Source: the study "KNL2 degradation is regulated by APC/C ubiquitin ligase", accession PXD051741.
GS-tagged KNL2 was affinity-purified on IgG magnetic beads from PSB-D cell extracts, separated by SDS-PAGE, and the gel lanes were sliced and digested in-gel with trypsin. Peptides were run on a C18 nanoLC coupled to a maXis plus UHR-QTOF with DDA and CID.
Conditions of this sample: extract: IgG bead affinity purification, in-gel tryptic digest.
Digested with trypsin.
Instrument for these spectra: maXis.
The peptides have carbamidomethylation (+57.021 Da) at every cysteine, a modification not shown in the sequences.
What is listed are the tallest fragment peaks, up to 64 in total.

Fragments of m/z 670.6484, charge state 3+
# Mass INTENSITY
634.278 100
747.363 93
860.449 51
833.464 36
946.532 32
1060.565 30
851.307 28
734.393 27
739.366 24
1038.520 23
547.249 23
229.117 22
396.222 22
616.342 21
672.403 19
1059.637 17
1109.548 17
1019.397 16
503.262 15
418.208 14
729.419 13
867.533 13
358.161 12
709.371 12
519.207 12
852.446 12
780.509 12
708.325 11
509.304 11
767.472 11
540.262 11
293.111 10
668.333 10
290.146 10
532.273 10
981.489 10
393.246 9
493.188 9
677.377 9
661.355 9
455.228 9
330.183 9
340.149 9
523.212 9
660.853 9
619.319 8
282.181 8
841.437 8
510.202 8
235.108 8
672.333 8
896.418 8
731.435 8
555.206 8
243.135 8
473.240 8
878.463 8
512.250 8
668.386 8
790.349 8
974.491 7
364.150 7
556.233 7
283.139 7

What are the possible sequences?
- YEAEDQDVSLLLSEQDR (confidence 99%)

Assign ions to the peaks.
290.146 [y2+], 293.111 [b2+], 364.150 [b3+], 418.208 [y3+], 493.188 [b4+], 547.249 [y4+], 634.278 [y5+], 747.363 [y6+], 851.307 [b7+], 860.449 [y7+], 1019.397 [b9-H2O+], 1060.565 [y9+]
Probably co-isolated: NPAIIVGAGLFNR [z=2] - 283.139 [b3+], 396.222 [b4+], 677.377 [y6+], 734.393 [y7+], 833.464 [y8+], 1059.637 [y10+]